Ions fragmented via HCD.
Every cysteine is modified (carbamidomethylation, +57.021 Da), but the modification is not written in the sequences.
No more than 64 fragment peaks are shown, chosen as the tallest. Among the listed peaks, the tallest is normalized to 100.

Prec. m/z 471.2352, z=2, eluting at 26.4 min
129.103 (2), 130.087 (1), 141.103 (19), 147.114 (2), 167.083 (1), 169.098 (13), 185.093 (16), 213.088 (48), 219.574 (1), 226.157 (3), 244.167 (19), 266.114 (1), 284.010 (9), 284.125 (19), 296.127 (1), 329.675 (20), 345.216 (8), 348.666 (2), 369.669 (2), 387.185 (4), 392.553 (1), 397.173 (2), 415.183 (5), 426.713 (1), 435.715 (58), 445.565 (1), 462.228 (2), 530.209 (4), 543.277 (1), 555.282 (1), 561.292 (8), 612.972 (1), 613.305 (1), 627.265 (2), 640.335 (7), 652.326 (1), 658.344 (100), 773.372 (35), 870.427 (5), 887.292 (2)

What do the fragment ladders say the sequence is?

The precursor, m/z 471.2352 with charge state 2+, has neutral mass 940.456 Da.

y series (read from the C-terminus; start 19.018, water plus a proton):
y1 147.114: +128.096 = K
y2 244.167: +97.053 = P
y3 345.216: +101.049 = T
y5 561.292: +216.076 = possibly D + T, or E + S (order not shown)
y6 658.344: +97.052 = P
y7 773.372: +115.028 = D
y8 870.427: +97.055 = P
Interval from the last y ion to the full peptide (MH+): 71.04 = A

b series, read from the N-terminus, starting from a proton (1.007):
b2 169.098: +168.091 = possibly A + P (order not shown)
b3 284.125: +115.027 = D

Together the steps give APDP[gap 216.076]TPK, with each open stretch written as its mass.

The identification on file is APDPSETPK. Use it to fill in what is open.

SE weighs 216.075, for the gap of 216.076.
Its calculated mass is 940.450 Da, and the precursor gives 940.456.

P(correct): 0.99
Marked peaks:
147.11: y1
244.17: y2
345.22: y3
561.29: y5
658.34: y6
329.68: y6++
773.37: y7
387.19: y7++
870.43: y8
435.72: y8++
169.10: b2
284.13: b3
129.10: y1-H2O
130.09: y1-NH3
226.16: y2-H2O
543.28: y5-H2O
640.34: y6-H2O
426.71: y8-H2O++
266.11: b3-H2O
141.10: a2
462.23: parent-H2O++
167.08: int PS-H2O
185.09: int PS
213.09: int PD
397.17: int PDPS
415.18: int PSET
627.27: int PDPSET